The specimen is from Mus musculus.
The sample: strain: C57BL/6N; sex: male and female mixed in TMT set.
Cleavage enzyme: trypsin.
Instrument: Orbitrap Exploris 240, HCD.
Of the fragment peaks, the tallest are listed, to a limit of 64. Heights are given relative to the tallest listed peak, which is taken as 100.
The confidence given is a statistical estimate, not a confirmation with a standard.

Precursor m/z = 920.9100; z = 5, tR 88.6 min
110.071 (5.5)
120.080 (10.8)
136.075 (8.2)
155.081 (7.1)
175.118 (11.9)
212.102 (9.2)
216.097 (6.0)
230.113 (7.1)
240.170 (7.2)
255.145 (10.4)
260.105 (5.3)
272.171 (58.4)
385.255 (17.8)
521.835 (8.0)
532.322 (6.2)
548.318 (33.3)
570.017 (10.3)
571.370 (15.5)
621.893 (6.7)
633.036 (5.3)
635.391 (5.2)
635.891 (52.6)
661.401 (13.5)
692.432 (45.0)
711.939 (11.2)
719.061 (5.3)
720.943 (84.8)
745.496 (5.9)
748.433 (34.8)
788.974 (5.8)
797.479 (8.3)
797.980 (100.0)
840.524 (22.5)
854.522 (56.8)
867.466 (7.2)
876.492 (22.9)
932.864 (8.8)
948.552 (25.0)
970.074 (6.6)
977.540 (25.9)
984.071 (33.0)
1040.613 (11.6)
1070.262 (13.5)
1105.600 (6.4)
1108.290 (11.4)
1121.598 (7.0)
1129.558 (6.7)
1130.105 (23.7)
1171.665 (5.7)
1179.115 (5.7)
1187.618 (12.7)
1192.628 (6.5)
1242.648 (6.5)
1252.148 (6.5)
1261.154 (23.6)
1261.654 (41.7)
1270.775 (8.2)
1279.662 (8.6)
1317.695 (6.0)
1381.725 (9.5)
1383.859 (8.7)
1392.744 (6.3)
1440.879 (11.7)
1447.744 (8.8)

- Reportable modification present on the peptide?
  Yes, the peptide carries a TMT 6/10/11-plex tag on the N-terminus and a TMT 6/10/11-plex tag on K3.

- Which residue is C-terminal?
  Arginine, R.

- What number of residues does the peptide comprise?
  The peptide is 39 residues long.

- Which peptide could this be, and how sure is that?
  [TMT6plex]-TGK[TMT6plex]PLSVELGPGIMGAIFDGIQRPLSDISSQTQSIYIPR (99%)

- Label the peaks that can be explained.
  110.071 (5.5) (unassigned)
120.080 (10.8) (F immonium)
136.075 (8.2) (Y immonium)
155.081 (7.1) (internal-GP)
175.118 (11.9) (y(1))
212.102 (9.2) (internal-GPG)
216.097 (6.0) (internal-SQ)
230.113 (7.1) (internal-QT)
240.170 (7.2) (unassigned)
255.145 (10.4) (y(2)-NH3)
260.105 (5.3) (internal-MGA)
272.171 (58.4) (y(2))
385.255 (17.8) (y(3))
521.835 (8.0) (b(6)²⁺)
532.322 (6.2) (unassigned)
548.318 (33.3) (y(4))
570.017 (10.3) (unassigned)
571.370 (15.5) (b(7)²⁺)
621.893 (6.7) (unassigned)
633.036 (5.3) (unassigned)
635.391 (5.2) (unassigned)
635.891 (52.6) (b(8)²⁺)
661.401 (13.5) (y(5))
692.432 (45.0) (b(9)²⁺)
711.939 (11.2) (b(10)-H2O²⁺)
719.061 (5.3) (unassigned)
720.943 (84.8) (b(10)²⁺)
745.496 (5.9) (b(3))
748.433 (34.8) (y(6))
788.974 (5.8) (b(12)-H2O²⁺)
797.479 (8.3) (unassigned)
797.980 (100.0) (b(12)²⁺)
840.524 (22.5) (unassigned)
854.522 (56.8) (b(13)²⁺)
867.466 (7.2) (unassigned)
876.492 (22.9) (y(7))
932.864 (8.8) (b(23)³⁺)
948.552 (25.0) (b(15)²⁺)
970.074 (6.6) (unassigned)
977.540 (25.9) (y(8))
984.071 (33.0) (b(16)²⁺)
1040.613 (11.6) (b(17)²⁺)
1070.262 (13.5) (b(27)³⁺)
1105.600 (6.4) (y(9))
1108.290 (11.4) (unassigned)
1121.598 (7.0) (y(20)-NH3²⁺)
1129.558 (6.7) (unassigned)
1130.105 (23.7) (y(20)²⁺)
1171.665 (5.7) (b(19)²⁺)
1179.115 (5.7) (y(21)-NH3²⁺)
1187.618 (12.7) (y(21)²⁺)
1192.628 (6.5) (y(10))
1242.648 (6.5) (unassigned)
1252.148 (6.5) (y(22)-H2O²⁺)
1261.154 (23.6) (y(22)²⁺)
1261.654 (41.7) (y(11)-H2O)
1270.775 (8.2) (b(8))
1279.662 (8.6) (y(11))
1317.695 (6.0) (y(23)²⁺)
1381.725 (9.5) (y(25)²⁺)
1383.859 (8.7) (b(9))
1392.744 (6.3) (y(12))
1440.879 (11.7) (b(10))
1447.744 (8.8) (unassigned)

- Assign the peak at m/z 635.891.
  For m/z 635.891, the assignment is b(8)²⁺: the first 8 residues (TGKPLSVE), charge 2+.